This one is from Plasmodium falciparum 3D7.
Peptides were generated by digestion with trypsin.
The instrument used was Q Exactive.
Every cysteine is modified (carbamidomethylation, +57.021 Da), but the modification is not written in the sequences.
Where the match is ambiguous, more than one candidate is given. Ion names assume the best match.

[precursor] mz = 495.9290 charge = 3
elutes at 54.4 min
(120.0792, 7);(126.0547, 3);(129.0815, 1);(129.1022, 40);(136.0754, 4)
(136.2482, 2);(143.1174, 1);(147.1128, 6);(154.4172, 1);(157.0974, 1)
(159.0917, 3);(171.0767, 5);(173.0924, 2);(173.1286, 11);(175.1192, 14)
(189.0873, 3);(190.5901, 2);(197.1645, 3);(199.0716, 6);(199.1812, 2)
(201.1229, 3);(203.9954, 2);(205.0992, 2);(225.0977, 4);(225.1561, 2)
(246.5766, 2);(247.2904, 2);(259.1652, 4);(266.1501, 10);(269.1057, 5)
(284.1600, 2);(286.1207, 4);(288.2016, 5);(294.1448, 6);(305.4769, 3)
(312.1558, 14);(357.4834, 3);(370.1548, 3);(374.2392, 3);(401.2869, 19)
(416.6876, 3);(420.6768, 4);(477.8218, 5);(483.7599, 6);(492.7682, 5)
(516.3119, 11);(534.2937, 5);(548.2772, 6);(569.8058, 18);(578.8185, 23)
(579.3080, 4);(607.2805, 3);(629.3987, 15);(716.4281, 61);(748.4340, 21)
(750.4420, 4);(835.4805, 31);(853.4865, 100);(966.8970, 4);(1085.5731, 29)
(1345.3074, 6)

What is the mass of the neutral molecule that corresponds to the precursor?
Neutral mass = 3 × (m/z − 1.00728) = 1484.765 Da.

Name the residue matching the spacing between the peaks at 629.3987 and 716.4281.
A residue mass of 87.0320, that of serine (S), matches the observed gap of 87.0294.

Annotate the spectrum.
173.09 (int AT), 173.13 (int SL-CO), 175.12 (y1), 189.09 (a2), 199.07 (b2-H2O), 201.12 (int SL), 225.10 (int HS), 269.11 (int MH), 288.20 (y2), 312.16 (b3-H2O), 370.15 (int TMH), 401.29 (y3), 483.76 (y8-H2O++), 492.77 (y8++), 516.31 (y4), 534.29 (y9-H2O++), 569.81 (y10-H2O++), 578.82 (y10++), 629.40 (y5), 716.43 (y6), 835.48 (y7-H2O), 853.49 (y7), 1085.57 (y9)

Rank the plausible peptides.
ESLATMHSLDIIR
Certainty: almost certain

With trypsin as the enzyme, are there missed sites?
No.

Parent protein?
Rhoptry neck protein 5 (PF3D7_0817700, C0H4V4), residues 147 to 159.